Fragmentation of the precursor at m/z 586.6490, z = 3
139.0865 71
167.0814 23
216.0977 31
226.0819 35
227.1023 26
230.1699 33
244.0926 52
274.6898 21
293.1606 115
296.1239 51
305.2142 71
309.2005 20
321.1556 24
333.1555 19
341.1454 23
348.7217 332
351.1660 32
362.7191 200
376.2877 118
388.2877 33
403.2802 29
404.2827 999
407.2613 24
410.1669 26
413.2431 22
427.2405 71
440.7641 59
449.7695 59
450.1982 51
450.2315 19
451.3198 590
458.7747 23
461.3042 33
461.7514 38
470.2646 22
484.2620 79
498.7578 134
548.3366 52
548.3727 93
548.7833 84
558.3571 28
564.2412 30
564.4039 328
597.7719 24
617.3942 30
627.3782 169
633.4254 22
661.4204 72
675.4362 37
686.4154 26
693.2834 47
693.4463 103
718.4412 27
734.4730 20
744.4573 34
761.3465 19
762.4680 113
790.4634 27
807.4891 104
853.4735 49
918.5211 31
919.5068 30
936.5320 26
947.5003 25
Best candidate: (tmtpro)-VPGS(ph)PENELK(tmtpro) - 99%
Modified residues: a TMTpro tag on the N-terminus, phosphorylation on S4 and a TMTpro tag on K10 | Theoretical neutral mass: 1756.9258 Da | Precursor error: -0.3 ppm | Share of listed intensity explained: 55% | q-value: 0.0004 | Protein match: InaD-like protein (Patj, Q63ZW7) | Protein's organism: Mus musculus | Observed mass: 1756.925 Da
What each peak is: 404.2827 = b1, 451.3198 = y1, 564.4039 = y2, 627.3782 = b4-98, 376.2877 = a1, 807.4891 = y4, 693.4463 = y3, 305.2142 = tag ion, 244.0926 = EN internal, 853.4735 = b6-98, 675.4362 = y3-18, 226.0819 = EN-18 internal, 918.5211 = y5-18, 216.0977 = EN-28 internal, 919.5068 = y5-17, 558.3571 = b3, 790.4634 = y4-17, 936.5320 = y5, 227.1023 = PE internal, 341.1454 = PEN internal

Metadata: The sample was taken from Mus musculus. Recorded for this sample: strain: Collaborative Cross strains (mixed in multiplex); material: kidney; treatment: fasted 6 hours; extract: Fe-NTA phosphopeptide enrichment; multiplexed samples: male and female mice of 58 Collaborative Cross strains plus pooled reference. Digested with trypsin. Precursors were fragmented using HCD.